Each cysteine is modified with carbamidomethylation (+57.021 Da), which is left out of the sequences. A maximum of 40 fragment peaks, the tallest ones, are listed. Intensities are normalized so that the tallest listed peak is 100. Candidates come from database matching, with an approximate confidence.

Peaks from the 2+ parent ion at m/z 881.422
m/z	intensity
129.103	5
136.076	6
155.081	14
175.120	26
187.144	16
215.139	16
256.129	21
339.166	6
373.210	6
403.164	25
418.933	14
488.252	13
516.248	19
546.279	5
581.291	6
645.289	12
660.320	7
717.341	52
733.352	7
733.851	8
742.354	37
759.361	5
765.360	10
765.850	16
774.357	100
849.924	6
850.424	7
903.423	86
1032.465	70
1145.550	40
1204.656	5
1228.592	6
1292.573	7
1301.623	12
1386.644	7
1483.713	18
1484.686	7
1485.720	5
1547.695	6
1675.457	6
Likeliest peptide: LTPGTM[Oxidation]IEWGNNWAR
Probability correct: 0.99
PTMs: oxidation on M6 | Calculated mass: 1760.8304 Da | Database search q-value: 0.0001 | From protein: Protein NipSnap (Nipsnap, Q9VXK0) | Observed mass: 1760.829 Da | Order not fixed by the main ion series: L1-T2, P3-T5, N12-A14
Peaks accounted for: {"y13 2+": 774.357, "y7": 903.423, "y8": 1032.465, "y6": 717.341, "y9": 1145.550, "y13-CH4SO 2+": 742.354, "y1": 175.120, "internal PGTM[Oxidation]": 403.164, "internal TPG": 256.129, "internal PGTM[Oxidation]I": 516.248, "y13-CH4SO": 1483.713, "a2": 187.144, "b2": 215.139, "y13-NH3 2+": 765.850, "internal PG": 155.081, "internal PGTM[Oxidation]IE": 645.289, "y10": 1292.573, "y5": 660.320, "y13": 1547.695, "y10-CH4SO": 1228.592, "y4": 546.279}

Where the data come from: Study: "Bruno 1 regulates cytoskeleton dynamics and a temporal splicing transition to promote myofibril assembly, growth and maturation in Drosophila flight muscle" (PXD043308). Taxon: Drosophila melanogaster. Proteins were digested with trypsin. Recorded with HCD fragmentation (instrument: Q Exactive HF).